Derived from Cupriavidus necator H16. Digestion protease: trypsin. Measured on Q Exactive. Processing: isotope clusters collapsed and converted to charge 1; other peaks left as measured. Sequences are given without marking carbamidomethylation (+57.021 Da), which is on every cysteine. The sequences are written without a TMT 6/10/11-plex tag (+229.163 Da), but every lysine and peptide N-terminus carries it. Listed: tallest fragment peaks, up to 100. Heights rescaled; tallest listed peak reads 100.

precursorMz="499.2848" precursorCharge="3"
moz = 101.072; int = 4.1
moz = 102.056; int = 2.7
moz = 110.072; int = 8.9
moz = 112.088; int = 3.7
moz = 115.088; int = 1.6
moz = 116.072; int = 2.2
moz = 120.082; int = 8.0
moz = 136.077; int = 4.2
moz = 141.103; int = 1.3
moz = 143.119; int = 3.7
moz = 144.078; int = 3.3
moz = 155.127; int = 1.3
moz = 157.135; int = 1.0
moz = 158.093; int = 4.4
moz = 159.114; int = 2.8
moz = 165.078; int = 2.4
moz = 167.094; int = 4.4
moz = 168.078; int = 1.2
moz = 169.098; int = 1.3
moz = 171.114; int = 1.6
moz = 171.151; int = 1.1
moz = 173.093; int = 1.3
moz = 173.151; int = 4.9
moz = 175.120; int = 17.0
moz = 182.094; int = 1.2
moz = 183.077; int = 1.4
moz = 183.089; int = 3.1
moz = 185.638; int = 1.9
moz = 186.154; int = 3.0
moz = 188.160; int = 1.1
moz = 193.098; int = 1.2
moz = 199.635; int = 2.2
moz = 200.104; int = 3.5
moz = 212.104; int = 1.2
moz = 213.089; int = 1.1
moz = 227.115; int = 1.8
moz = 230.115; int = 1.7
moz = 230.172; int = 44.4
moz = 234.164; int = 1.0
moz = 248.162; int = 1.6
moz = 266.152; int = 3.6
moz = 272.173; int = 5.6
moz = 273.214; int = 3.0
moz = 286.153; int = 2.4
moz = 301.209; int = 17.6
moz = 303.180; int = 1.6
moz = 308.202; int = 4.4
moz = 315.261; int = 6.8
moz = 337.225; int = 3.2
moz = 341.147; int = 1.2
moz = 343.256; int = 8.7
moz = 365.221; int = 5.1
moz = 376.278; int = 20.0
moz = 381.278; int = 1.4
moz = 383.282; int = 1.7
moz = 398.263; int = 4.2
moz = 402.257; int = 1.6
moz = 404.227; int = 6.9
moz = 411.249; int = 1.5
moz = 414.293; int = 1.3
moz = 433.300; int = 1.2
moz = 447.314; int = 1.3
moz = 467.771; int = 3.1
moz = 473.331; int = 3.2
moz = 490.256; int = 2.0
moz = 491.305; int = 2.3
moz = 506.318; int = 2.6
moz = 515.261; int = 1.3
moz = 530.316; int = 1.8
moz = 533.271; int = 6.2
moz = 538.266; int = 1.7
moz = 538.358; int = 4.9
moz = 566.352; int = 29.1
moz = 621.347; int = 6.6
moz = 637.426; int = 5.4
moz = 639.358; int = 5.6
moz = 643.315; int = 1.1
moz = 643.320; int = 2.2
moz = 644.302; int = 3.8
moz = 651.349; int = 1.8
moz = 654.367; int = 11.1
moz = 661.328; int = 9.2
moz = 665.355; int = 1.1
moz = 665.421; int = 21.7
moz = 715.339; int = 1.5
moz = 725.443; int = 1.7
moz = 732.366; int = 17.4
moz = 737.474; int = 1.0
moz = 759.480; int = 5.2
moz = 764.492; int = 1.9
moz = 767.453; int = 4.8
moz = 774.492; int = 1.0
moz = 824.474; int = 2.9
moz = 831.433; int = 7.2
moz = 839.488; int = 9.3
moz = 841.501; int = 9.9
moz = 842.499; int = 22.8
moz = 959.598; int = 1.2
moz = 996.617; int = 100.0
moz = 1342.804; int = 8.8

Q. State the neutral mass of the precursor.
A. With 1.00728 as the proton mass, (m/z − 1.00728) × 3 = 1494.833 Da.

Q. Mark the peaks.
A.
101.072: imm(Q)
102.056: imm(E)
112.088: imm(R-17)
158.093: y1-17
175.120: y1
230.172: whole tag
266.152: int(PPA)
273.214: a1
286.153: y2-17
301.209: b1
303.180: y2
365.221: int(PPAV)
398.263: b2
404.227: y3
515.261: y4-18
533.271: y4
538.358: a4
566.352: b4
637.426: a5
643.315: y5-18
644.302: y5-17
661.328: y5
665.421: b5
715.339: y6-17
732.366: y6
764.492: b6
831.433: y7

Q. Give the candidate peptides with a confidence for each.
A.
1) APPAVVAQETQR (confidence 99%)